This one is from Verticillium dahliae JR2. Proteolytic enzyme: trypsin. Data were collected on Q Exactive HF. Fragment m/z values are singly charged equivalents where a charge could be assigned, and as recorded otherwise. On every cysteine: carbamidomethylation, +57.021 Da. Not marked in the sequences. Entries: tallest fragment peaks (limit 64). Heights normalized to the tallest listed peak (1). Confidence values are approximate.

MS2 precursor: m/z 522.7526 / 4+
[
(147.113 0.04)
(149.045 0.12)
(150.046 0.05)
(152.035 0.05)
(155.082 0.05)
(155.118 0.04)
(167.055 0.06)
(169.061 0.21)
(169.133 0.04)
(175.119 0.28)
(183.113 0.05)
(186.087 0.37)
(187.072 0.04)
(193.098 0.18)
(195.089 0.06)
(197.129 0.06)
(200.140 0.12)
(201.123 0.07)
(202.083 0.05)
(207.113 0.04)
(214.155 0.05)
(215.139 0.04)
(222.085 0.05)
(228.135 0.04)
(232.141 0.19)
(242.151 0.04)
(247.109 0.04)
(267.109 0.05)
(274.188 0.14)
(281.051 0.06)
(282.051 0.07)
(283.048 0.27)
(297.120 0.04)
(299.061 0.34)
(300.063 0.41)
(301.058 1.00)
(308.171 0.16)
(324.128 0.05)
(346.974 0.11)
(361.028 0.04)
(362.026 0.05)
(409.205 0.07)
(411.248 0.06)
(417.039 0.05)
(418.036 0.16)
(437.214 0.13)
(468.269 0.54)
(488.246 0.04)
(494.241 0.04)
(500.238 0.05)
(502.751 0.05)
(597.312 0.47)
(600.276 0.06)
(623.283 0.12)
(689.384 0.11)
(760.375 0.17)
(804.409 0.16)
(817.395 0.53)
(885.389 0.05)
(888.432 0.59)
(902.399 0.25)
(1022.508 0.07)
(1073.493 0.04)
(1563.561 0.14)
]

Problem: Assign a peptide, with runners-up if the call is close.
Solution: LGHEYTSNIGQAGYEGHVR [99%]

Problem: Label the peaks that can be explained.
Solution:
- 175.119: y1
- 274.188: y2
- 411.248: y3
- 468.269: y4
- 597.312: y5
- 760.375: y6
- 817.395: y7
- 409.205: y7^2
- 888.432: y8
- 308.171: b3
- 437.214: b4
- 600.276: b5
- 902.399: b8
- 500.238: y9-17^2
- 324.128: internal GHE

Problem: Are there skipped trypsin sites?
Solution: There are none.

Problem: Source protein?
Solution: Anthranilate synthase (VDGE_07049, A0A444S1Q1), residues 222 to 240 (shared; other genes: 1).